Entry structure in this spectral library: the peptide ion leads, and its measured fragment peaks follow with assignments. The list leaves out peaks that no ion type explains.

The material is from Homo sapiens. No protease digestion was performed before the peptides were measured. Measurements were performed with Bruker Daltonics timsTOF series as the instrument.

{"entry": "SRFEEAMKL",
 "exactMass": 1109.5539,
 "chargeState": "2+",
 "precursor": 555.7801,
 "peaks": [[391.226,14,"y3"],[520.252,10,"b4"],[546.774,3,"prec-H2O²⁺"],[621.291,8,"a5"],[649.288,29,"b5"],[692.336,10,"a6"],[720.324,51,"b6"],[823.367,41,"a7"],[824.383,5,"a7+i"],[851.365,100,"b7"],[979.466,5,"b8"],[1110.550,92,"prec"]]}
Estimated probability: 0.95

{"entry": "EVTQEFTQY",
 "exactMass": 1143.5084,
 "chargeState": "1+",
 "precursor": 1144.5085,
 "peaks": [[329.178,5,"int(VTQ)"],[359.153,24,"int(TQE)"],[377.177,8,"int(FTQ)"],[411.185,5,"y3"],[440.209,23,"b4-H2O"],[458.218,21,"b4"],[506.220,22,"int(TQEF)"],[507.216,5,"int(TQEF)+i"],[540.241,6,"y4-H2O"],[558.250,13,"y4"],[559.261,21,"a5"],[569.252,43,"b5-H2O"],[587.262,100,"b5"],[669.281,5,"y5-H2O"],[706.335,14,"a6"],[716.319,36,"b6-H2O"],[717.307,17,"b6-NH3"],[734.328,74,"b6"],[797.340,5,"y6-H2O"],[815.353,13,"y6"],[817.367,52,"b7-H2O"],[835.379,47,"b7"],[899.381,11,"y7-NH3"],[916.396,13,"y7"],[945.428,32,"b8-H2O"],[963.437,37,"b8"],[1126.487,25,"prec-H2O"]]}
Estimated probability: 0.99